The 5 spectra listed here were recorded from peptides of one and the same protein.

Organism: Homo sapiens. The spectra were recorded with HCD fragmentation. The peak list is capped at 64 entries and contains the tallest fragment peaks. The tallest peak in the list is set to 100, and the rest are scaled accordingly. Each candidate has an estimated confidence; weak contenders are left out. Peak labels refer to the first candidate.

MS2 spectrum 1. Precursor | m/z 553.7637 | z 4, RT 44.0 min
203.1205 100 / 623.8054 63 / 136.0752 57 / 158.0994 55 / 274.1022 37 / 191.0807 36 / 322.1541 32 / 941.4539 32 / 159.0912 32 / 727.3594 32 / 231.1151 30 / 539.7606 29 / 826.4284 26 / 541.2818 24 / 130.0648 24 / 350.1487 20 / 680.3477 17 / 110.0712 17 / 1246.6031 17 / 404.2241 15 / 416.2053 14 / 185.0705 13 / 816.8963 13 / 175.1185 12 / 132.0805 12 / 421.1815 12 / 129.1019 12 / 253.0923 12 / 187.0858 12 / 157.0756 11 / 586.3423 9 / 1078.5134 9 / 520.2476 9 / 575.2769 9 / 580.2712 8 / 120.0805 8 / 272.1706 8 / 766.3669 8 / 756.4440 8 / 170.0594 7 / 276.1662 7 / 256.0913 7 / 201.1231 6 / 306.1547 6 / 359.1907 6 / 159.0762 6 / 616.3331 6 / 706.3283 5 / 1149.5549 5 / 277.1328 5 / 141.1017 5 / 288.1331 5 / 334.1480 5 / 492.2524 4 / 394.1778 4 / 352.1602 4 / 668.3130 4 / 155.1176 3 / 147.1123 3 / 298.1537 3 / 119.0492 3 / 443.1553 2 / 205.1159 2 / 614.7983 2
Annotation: 175.12 -> y1, 276.17 -> y2, 404.22 -> y3, 541.28 -> y4, 727.36 -> y5, 826.43 -> y6, 941.45 -> y7, 1078.51 -> y8, 539.76 -> y8²⁺, 1149.55 -> y9, 575.28 -> y9²⁺, 1246.60 -> y10, 623.81 -> y10²⁺, 416.21 -> y10³⁺, 680.35 -> y11²⁺, 766.37 -> y13²⁺, 816.90 -> y14²⁺, 231.12 -> b2, 394.18 -> b3, 614.80 -> y10-H2O²⁺, 203.12 -> a2, 159.08 -> int(TG), 253.09 -> int(HD), 256.09 -> int(TGD-H2O), 274.10 -> int(TGD), 288.13 -> int(WT), 306.15 -> int(PAH), 322.15 -> int(YW-CO), 350.15 -> int(YW), 352.16 -> int(HDV), 421.18 -> int(PAHD), 520.25 -> int(PAHDV), 706.33 -> int(PAHDVW), 110.07 -> imm. H, 136.08 -> imm. Y, 159.09 -> imm. W
Best match: MVYWTGDIPAHDVWHQTR, almost certain, 99%

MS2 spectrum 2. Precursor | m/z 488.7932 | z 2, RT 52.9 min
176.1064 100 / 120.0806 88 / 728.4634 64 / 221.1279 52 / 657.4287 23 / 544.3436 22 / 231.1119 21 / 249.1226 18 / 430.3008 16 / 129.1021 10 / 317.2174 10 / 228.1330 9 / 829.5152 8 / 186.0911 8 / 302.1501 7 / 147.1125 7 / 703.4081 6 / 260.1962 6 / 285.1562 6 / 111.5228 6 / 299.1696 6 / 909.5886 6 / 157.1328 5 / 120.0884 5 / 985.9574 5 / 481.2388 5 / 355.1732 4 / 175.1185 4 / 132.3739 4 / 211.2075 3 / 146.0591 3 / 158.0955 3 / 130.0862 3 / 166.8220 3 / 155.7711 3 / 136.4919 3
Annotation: 147.11 -> y1, 260.20 -> y2, 317.22 -> y3, 430.30 -> y4, 544.34 -> y5, 657.43 -> y6, 728.46 -> y7, 829.52 -> y8, 249.12 -> b2, 129.10 -> y1-H2O, 130.09 -> y1-NH3, 231.11 -> b2-H2O, 302.15 -> b3-H2O, 221.13 -> a2, 228.13 -> int(IN), 285.16 -> int(NLG), 299.17 -> int(AIN), 120.08 -> imm. F
Best match: FTAINLGLK, almost certain, 99%

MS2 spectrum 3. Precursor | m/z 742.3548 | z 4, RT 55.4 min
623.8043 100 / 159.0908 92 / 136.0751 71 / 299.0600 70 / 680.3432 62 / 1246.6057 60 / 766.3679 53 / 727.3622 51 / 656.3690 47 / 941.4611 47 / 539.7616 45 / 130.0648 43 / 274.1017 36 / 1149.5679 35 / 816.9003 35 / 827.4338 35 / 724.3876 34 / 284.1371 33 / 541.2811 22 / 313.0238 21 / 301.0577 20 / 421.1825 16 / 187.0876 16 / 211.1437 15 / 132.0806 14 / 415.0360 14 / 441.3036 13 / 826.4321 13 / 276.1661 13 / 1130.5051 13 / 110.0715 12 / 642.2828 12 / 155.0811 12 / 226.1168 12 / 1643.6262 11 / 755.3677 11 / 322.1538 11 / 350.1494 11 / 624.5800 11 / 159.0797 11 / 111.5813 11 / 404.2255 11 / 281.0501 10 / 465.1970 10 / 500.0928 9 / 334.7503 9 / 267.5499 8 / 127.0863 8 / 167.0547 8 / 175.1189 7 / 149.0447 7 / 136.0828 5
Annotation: 175.12 -> y1, 276.17 -> y2, 404.23 -> y3, 541.28 -> y4, 727.36 -> y5, 826.43 -> y6, 941.46 -> y7, 539.76 -> y8²⁺, 1149.57 -> y9, 1246.61 -> y10, 623.80 -> y10²⁺, 680.34 -> y11²⁺, 766.37 -> y13²⁺, 816.90 -> y14²⁺, 755.37 -> b8, 127.09 -> int(GP-CO), 155.08 -> int(GP), 211.14 -> int(IP), 226.12 -> int(GPA), 274.10 -> int(TGD), 322.15 -> int(YW-CO), 350.15 -> int(YW), 421.18 -> int(PAHD), 110.07 -> imm. H, 136.08 -> imm. Y, 159.09 -> imm. W
Best match: LGPAGPFDMVYWTGDIPAHDVWHQTR, almost certain, 98%

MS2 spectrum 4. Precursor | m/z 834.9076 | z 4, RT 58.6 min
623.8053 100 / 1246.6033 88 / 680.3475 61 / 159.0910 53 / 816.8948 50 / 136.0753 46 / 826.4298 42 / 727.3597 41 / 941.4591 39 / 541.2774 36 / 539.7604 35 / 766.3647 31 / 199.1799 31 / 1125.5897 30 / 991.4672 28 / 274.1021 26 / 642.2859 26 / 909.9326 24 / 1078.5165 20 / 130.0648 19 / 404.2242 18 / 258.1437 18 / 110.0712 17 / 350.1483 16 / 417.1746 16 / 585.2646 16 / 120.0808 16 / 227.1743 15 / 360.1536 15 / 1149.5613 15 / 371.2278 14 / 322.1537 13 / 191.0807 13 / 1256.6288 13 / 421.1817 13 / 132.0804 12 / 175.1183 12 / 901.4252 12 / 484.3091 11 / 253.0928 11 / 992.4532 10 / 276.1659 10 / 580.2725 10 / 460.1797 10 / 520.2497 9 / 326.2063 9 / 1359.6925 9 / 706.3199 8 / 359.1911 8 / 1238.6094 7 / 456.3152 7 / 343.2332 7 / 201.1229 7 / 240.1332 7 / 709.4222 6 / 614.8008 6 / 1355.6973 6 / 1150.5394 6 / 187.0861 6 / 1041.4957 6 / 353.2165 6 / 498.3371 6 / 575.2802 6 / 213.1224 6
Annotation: 175.12 -> y1, 276.17 -> y2, 404.22 -> y3, 541.28 -> y4, 727.36 -> y5, 826.43 -> y6, 941.46 -> y7, 1078.52 -> y8, 539.76 -> y8²⁺, 1149.56 -> y9, 575.28 -> y9²⁺, 1246.60 -> y10, 623.81 -> y10²⁺, 1359.69 -> y11, 680.35 -> y11²⁺, 766.36 -> y13²⁺, 816.89 -> y14²⁺, 909.93 -> y15²⁺, 991.47 -> y16²⁺, 227.17 -> b2, 371.23 -> b4, 484.31 -> b5, 709.42 -> b8, 1125.59 -> b12, 1256.63 -> b13, 1355.70 -> b14, 614.80 -> y10-H2O²⁺, 901.43 -> y15-NH3²⁺, 353.22 -> b4-H2O, 1238.61 -> b13-H2O, 199.18 -> a2, 343.23 -> a4, 456.32 -> a5, 201.12 -> int(LS), 240.13 -> int(LSG-H2O), 253.09 -> int(HD), 258.14 -> int(LSG), 274.10 -> int(TGD), 322.15 -> int(YW-CO), 350.15 -> int(YW), 360.15 -> int(PFD), 417.17 -> int(GPFD), 421.18 -> int(PAHD), 460.18 -> int(WTGD), 520.25 -> int(PAHDV), 585.26 -> int(PAGPFD), 110.07 -> imm. H, 120.08 -> imm. F, 136.08 -> imm. Y, 159.09 -> imm. W
Best match: LLSGLGPAGPFDMVYWTGDIPAHDVWHQTR, almost certain, 99%

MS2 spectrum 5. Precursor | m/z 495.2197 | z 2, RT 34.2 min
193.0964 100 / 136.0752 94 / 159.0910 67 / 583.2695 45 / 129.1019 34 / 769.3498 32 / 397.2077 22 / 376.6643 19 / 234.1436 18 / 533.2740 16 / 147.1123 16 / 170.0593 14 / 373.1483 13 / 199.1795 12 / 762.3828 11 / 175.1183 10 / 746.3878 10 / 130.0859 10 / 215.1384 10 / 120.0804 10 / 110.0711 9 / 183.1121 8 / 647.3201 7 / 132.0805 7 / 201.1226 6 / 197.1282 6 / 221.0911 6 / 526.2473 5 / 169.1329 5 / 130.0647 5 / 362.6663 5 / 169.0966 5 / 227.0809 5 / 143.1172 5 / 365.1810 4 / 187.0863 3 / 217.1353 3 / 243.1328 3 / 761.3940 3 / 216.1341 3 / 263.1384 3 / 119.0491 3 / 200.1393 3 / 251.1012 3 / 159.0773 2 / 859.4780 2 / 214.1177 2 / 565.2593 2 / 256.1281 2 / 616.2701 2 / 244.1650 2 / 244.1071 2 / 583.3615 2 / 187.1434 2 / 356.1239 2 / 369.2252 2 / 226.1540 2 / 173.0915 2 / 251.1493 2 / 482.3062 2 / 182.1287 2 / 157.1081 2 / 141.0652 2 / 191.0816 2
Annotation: 147.11 -> y1, 234.14 -> y2, 397.21 -> y3, 526.25 -> y4, 583.27 -> y5, 769.35 -> y6, 221.09 -> b2, 129.10 -> y1-H2O, 130.09 -> y1-NH3, 216.13 -> y2-H2O, 565.26 -> y5-H2O, 376.66 -> y6-NH3²⁺, 193.10 -> a2, 244.11 -> int(WG), 251.10 -> int(YS), 373.15 -> int(WGE), 136.08 -> imm. Y, 159.09 -> imm. W
Best match: GYWGEYSK, almost certain, 99%

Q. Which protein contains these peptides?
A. Sphingomyelin phosphodiesterase (SMPD1, P17405).

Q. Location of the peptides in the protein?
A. FTAINLGLK (98-106), GYWGEYSK (244-251), LLSGLGPAGPFDMVYWTGDIPAHDVWHQTR (262-291), LGPAGPFDMVYWTGDIPAHDVWHQTR (266-291), MVYWTGDIPAHDVWHQTR (274-291).

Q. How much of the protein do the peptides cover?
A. The sequence coverage is 47 of 631 residues, equal to 7%.